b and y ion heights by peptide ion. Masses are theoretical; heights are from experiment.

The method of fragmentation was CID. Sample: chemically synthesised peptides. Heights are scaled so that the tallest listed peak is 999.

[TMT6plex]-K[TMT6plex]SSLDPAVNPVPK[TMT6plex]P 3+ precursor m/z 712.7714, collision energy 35
294.218	20	b1++
381.250	10	b3++
383.755	20	y5++
437.792	10	b4++
440.776	20	y6++
473.328	20	y2
495.305	999	b5++
543.832	40	b6++
570.381	649	y3
574.355	50	y9++
579.350	180	b7++
587.428	20	b1
628.884	509	b8++
631.869	30	y10++
669.450	90	y4
674.460	270	b2
685.906	979	b9++
688.411	40	y11++
734.432	160	b10++
761.492	20	b3
766.502	370	y5
775.443	90	y13++
783.966	430	b11++
832.493	20	b12++
874.576	10	b4
880.545	190	y6
979.614	30	y7
989.603	170	b5
1011.122	10	b13++
1050.651	10	y8
1147.704	230	y9
1157.693	30	b7
1256.761	50	b8
1370.804	30	b9

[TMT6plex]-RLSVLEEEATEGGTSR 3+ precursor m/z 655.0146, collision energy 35
262.151	20	y2
293.697	20	b3++
343.232	50	b4++
354.170	10	y7++
363.199	20	y3
386.271	60	b1
399.774	110	b5++
420.220	60	y4
464.295	420	b6++
477.242	529	y5
499.355	10	b2
528.816	410	b7++
583.252	20	y11++
586.387	30	b3
593.337	999	b8++
606.284	300	y6
628.856	709	b9++
639.794	30	y12++
679.380	210	b10++
685.456	80	b4
689.328	20	y13++
707.332	390	y7
743.901	430	b11++
772.412	160	b12++
778.369	310	y8
798.540	70	b5
800.923	50	b13++
851.446	60	b14++
894.962	90	b15++
907.412	190	y9
927.582	60	b6
1036.454	140	y10
1056.625	50	b7
1165.497	40	y11
1185.668	30	b8
1256.705	20	b9
1278.581	10	y12

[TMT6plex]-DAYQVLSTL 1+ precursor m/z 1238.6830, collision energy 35
345.197	10	b1
416.234	60	b2
579.298	190	b3
707.356	709	b4
806.425	909	b5
919.509	999	b6
1006.541	490	b7
1107.588	210	b8

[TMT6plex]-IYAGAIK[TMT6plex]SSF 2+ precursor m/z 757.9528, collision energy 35
343.254	460	b1
505.298	40	y8++
506.318	460	b2
577.355	360	b3
586.829	20	y9++
588.381	749	b7++
631.897	450	b8++
634.376	190	b4
675.413	599	b9++
697.408	370	y4
705.413	300	b5
810.492	210	y5
818.497	240	b6
881.529	120	y6
938.551	599	y7
1009.588	490	y8
1172.651	999	y9
1175.755	10	b7

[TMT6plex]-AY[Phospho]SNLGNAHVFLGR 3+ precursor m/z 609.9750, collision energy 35
175.119	30	y1
232.140	60	y2
246.650	20	y4++
301.207	30	b1
345.224	130	y3
364.714	290	y6++
400.232	130	y7++
457.254	150	y8++
485.764	320	y9++
492.293	749	y4
542.307	220	y10++
544.237	160	b2
591.361	999	y5
619.282	250	b9++
631.269	90	b3
642.844	10	y12++
668.816	360	b10++
728.420	480	y6
742.350	120	b11++
745.312	370	b4
764.359	40	y13++
799.457	280	y7
827.403	140	b13++
858.396	180	b5
913.500	70	y8
915.417	140	b6
970.522	130	y9
1029.460	100	b7
1083.606	50	y10
1100.498	200	b8